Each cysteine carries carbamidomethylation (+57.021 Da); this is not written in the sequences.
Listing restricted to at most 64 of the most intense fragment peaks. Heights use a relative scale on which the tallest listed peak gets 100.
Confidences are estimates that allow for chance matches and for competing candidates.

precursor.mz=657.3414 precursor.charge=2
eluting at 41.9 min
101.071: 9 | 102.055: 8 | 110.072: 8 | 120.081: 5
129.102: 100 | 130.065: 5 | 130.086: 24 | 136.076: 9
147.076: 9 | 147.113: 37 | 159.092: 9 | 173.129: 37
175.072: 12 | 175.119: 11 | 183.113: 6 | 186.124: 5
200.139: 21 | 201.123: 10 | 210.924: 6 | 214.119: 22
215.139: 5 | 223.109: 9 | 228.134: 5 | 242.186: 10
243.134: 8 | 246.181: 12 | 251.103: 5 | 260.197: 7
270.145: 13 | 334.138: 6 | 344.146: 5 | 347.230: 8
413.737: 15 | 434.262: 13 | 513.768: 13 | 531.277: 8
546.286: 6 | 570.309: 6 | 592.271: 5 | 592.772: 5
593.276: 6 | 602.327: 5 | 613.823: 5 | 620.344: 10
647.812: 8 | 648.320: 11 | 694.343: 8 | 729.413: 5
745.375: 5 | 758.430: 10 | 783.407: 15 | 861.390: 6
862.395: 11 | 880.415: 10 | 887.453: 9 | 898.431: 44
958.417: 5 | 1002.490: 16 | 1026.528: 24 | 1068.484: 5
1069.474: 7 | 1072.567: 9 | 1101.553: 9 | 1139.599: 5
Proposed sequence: SSLKDYWSTVK, probability 99%
Modifications: none | Error: +1.5 ppm | Bond coverage: 10 of 10 | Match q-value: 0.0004 | Species: Homo sapiens | Termini: one end was not made by the enzyme
What each peak is: [(147.113, "y1"), (246.181, "y2"), (347.230, "y3"), (434.262, "y4"), (620.344, "y5"), (783.407, "y6"), (898.431, "y7"), (1026.528, "y8"), (513.768, "y8++"), (1139.599, "y9"), (570.309, "y9++"), (613.823, "y10++"), (175.072, "b2"), (531.277, "b5"), (694.343, "b6"), (880.415, "b7"), (129.102, "y1-H2O"), (130.086, "y1-NH3"), (602.327, "y5-H2O"), (270.145, "b3-H2O"), (147.076, "a2"), (173.129, "int. SL-CO"), (183.113, "int. SL-H2O"), (201.123, "int. SL"), (242.186, "int. LK"), (593.276, "int. KDYW"), (136.076, "imm(Y)"), (159.092, "imm(W)")]

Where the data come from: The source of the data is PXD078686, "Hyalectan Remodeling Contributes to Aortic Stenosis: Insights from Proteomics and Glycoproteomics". This one is from Homo sapiens. Conditions of this sample: material: aortic valve leaflet; extract: 4 M guanidine hydrochloride extract (core matrisome), deglycosylated. Proteolytic enzyme: trypsin. Instrument used: Q Exactive HF. Fragmentation used: HCD.